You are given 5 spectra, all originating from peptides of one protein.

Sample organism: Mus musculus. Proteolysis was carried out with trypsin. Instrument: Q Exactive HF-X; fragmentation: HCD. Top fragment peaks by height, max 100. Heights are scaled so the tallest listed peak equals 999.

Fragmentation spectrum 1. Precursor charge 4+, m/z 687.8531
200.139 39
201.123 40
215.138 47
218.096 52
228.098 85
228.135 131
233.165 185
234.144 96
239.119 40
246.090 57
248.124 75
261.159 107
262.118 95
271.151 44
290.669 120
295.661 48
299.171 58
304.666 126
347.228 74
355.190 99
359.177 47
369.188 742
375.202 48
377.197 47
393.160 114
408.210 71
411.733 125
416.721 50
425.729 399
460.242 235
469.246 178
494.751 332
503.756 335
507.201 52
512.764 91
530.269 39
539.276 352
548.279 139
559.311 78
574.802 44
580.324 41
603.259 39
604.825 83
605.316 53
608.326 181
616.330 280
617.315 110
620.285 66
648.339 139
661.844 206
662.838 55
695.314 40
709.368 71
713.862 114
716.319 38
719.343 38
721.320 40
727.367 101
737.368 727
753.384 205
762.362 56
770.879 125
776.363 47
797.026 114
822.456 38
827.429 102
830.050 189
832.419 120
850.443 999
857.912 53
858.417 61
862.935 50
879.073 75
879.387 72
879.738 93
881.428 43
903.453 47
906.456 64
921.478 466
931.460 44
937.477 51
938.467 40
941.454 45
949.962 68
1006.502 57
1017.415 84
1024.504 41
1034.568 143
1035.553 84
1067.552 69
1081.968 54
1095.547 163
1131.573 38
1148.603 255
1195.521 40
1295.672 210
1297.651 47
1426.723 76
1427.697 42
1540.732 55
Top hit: NRHSLEISSALNMFNIAPHGPDISK
Assignment confidence: 99%
Also possible: none found
Identified fragments:
234.144 y2
347.228 y3
559.311 y5
616.330 y6
753.384 y7
377.197 y7++
921.478 y9
1034.568 y10
1148.603 y11
574.802 y11++
1295.672 y12
648.339 y12++
1426.723 y13
713.862 y13++
1540.732 y14
770.879 y14++
827.429 y15++
862.935 y16++
906.456 y17++
1006.502 y19++
271.151 b2
408.210 b3
248.124 b4++
608.326 b5
304.666 b5++
737.368 b6
369.188 b6++
850.443 b7
425.729 b7++
937.477 b8
469.246 b8++
1024.504 b9
512.764 b9++
1095.547 b10
548.279 b10++
604.825 b11++
661.844 b12++
727.367 b13++
857.912 b15++
949.962 b17++
832.419 y8-H2O
903.453 y9-H2O
1131.573 y11-NH3
762.362 y14-NH3++
239.119 b4-H2O++
295.661 b5-H2O++
416.721 b7-H2O++
460.242 b8-H2O++
503.756 b9-H2O++
539.276 b10-H2O++
941.454 b17-NH3++
709.368 a6
822.456 a7
1067.552 a10
200.139 internal LN-CO
201.123 internal SL
218.096 internal NM-CO
228.135 internal LN
246.090 internal NM
262.118 internal FN
299.171 internal ALN
375.202 internal FNI
393.160 internal NMF
507.201 internal NMFN
858.417 b15++ 13C

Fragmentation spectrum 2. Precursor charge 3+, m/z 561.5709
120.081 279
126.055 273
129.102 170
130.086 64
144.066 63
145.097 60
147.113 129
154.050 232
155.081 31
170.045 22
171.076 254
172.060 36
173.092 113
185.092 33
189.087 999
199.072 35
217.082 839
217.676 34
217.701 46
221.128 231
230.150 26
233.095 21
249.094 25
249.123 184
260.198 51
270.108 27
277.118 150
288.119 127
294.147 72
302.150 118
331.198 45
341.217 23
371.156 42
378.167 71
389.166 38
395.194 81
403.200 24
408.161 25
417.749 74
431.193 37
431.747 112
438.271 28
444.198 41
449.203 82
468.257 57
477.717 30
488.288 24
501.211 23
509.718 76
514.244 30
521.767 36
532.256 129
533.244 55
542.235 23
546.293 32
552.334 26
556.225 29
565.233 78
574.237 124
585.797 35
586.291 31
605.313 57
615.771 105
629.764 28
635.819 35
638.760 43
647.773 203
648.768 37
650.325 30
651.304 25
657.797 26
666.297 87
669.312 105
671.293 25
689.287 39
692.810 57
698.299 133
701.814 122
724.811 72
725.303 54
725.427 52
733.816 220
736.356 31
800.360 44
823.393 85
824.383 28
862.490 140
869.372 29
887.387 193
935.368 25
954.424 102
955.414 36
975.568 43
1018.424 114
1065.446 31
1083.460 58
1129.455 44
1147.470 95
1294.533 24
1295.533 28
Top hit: SEATFEMSMHHTM(ox)K
Assignment confidence: 99%
Also possible: none found
Identified fragments:
147.113 y1
294.147 y2
395.194 y3
532.256 y4
669.312 y5
800.360 y6
887.387 y7
444.198 y7++
1018.424 y8
509.718 y8++
1147.470 y9
574.237 y9++
1294.533 y10
647.773 y10++
698.299 y11++
733.816 y12++
217.082 b2
288.119 b3
389.166 b4
129.102 y1-H2O
130.086 y1-NH3
230.150 y2-CH4SO
331.198 y3-CH4SO
378.167 y3-NH3
468.257 y4-CH4SO
514.244 y4-H2O
605.313 y5-CH4SO
651.304 y5-H2O
736.356 y6-CH4SO
823.393 y7-CH4SO
869.372 y7-H2O
954.424 y8-CH4SO
477.717 y8-CH4SO++
1129.455 y9-H2O
565.233 y9-H2O++
615.771 y10-CH4SO++
666.297 y11-CH4SO++
689.287 y11-H2O++
701.814 y12-CH4SO++
724.811 y12-H2O++
725.303 y12-NH3++
199.072 b2-H2O
270.108 b3-H2O
371.156 b4-H2O
189.087 a2
145.097 internal AT-CO
155.081 internal AT-H2O
173.092 internal AT
221.128 internal TF-CO
249.123 internal TF
277.118 internal FE
408.161 internal FEM
449.203 internal EATF
120.081 imm. F
1295.533 y10 13C

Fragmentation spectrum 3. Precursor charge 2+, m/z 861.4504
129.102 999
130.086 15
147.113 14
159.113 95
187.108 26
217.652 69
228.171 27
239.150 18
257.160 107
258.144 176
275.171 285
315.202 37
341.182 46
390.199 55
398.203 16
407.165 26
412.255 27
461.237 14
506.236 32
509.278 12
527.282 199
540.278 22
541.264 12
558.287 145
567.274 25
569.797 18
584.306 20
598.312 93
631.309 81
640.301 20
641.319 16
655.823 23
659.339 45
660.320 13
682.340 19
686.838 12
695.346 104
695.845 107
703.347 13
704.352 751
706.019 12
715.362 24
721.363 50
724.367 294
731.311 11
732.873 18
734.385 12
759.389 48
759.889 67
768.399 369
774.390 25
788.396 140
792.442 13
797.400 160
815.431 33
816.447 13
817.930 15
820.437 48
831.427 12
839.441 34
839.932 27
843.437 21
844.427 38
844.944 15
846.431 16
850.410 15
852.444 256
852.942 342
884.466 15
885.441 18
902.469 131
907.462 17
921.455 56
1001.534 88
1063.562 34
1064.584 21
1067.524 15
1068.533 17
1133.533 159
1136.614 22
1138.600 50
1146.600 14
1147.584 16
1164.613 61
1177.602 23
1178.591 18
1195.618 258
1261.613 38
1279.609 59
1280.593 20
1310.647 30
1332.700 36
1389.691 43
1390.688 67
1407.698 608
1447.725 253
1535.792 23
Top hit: SVKPDGHVSRTPADQK
Assignment confidence: 99%
Also possible: none found
Identified fragments:
147.113 y1
275.171 y2
390.199 y3
461.237 y4
558.287 y5
659.339 y6
815.431 y7
902.469 y8
1001.534 y9
1138.600 y10
569.797 y10++
1195.618 y11
598.312 y11++
1310.647 y12
655.823 y12++
1407.698 y13
704.352 y13++
1535.792 y14
768.399 y14++
817.930 y15++
187.108 b2
315.202 b3
412.255 b4
527.282 b5
584.306 b6
721.363 b7
820.437 b8
907.462 b9
1063.562 b10
1164.613 b11
1332.700 b13
1447.725 b14
724.367 b14++
788.396 b15++
129.102 y1-H2O
130.086 y1-NH3
257.160 y2-H2O
258.144 y2-NH3
540.278 y5-H2O
541.264 y5-NH3
641.319 y6-H2O
884.466 y8-H2O
885.441 y8-NH3
1177.602 y11-H2O
1178.591 y11-NH3
1389.691 y13-H2O
695.346 y13-H2O++
695.845 y13-NH3++
759.389 y14-H2O++
759.889 y14-NH3++
567.274 b6-NH3
703.347 b7-H2O
1146.600 b11-H2O
1147.584 b11-NH3
715.362 b14-H2O++
159.113 a2
1136.614 a11
852.444 parent-H2O++
852.942 parent-NH3++
228.171 internal VK
341.182 internal KPD
398.203 internal KPDG
407.165 internal PDGH
506.236 internal PDGHV
1390.688 y13-H2O 13C

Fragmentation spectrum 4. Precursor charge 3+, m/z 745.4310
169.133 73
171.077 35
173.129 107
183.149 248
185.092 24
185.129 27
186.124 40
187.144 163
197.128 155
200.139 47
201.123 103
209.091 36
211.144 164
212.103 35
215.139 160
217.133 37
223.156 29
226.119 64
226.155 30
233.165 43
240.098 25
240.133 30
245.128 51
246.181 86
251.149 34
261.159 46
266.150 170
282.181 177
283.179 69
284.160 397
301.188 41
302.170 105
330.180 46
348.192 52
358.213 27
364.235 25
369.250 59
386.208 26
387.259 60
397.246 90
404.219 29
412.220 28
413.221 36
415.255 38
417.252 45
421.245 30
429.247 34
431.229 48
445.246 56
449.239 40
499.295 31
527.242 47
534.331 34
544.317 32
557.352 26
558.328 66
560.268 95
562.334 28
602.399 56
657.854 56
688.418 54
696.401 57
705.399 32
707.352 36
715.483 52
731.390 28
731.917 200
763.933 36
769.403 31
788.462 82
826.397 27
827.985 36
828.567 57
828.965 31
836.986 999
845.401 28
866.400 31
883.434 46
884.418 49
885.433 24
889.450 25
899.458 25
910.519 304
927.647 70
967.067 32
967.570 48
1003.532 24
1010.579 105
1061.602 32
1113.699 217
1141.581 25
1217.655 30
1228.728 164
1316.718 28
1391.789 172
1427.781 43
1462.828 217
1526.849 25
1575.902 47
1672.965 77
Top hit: LTSLFPIAYDGEVLLRSIVK
Assignment confidence: 99%
Also possible: none found
Identified fragments:
246.181 y2
602.399 y5
715.483 y6
828.567 y7
1113.699 y10
557.352 y10++
1228.728 y11
1391.789 y12
696.401 y12++
1462.828 y13
731.917 y13++
1575.902 y14
788.462 y14++
1672.965 y15
836.986 y15++
910.519 y16++
967.067 y17++
1010.579 y18++
215.139 b2
302.170 b3
415.255 b4
827.985 y15-H2O++
197.128 b2-H2O
284.160 b3-H2O
397.246 b4-H2O
544.317 b5-H2O
187.144 a2
387.259 a4
173.129 internal SL-CO
183.149 internal PI-CO
185.129 internal IA
201.123 internal SL
211.144 internal PI
217.133 internal FP-CO
233.165 internal LF-CO
245.128 internal FP
261.159 internal LF
282.181 internal PIA
330.180 internal SLF-H2O
348.192 internal SLF
358.213 internal LFP
429.247 internal FPIA
445.246 internal SLFP
449.239 internal TSLF
560.268 internal PIAYD
967.570 y17++ 13C

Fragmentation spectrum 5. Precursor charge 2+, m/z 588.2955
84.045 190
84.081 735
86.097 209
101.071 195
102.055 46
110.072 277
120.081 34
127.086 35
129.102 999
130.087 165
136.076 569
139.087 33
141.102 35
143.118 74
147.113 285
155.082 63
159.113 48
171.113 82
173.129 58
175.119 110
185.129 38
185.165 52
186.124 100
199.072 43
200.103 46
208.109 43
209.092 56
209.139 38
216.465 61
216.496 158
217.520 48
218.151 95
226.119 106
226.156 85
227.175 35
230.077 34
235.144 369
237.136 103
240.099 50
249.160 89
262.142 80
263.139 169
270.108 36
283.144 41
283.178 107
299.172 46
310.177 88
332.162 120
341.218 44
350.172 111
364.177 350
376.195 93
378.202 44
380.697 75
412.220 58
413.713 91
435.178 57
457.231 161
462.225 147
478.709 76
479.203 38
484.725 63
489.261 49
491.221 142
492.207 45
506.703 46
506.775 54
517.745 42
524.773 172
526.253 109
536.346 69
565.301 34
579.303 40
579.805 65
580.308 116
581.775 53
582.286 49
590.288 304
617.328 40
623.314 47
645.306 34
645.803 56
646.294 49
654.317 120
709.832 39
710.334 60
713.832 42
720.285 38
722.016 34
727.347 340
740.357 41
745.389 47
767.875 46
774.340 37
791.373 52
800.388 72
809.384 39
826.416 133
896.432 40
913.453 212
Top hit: YVSVHVDNSR
Assignment confidence: 99%
Also possible: none found
Identified fragments:
175.119 y1
376.195 y3
491.221 y4
590.288 y5
727.347 y6
364.177 y6++
826.416 y7
413.713 y7++
913.453 y8
457.231 y8++
263.139 b2
350.172 b3
800.388 b7
710.334 y6-NH3
809.384 y7-NH3
332.162 b3-H2O
896.432 b8-H2O
235.144 a2
110.072 imm. H
136.076 imm. Y

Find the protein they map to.
E3 ubiquitin-protein ligase MYCBP2 (Mycbp2, Q7TPH6).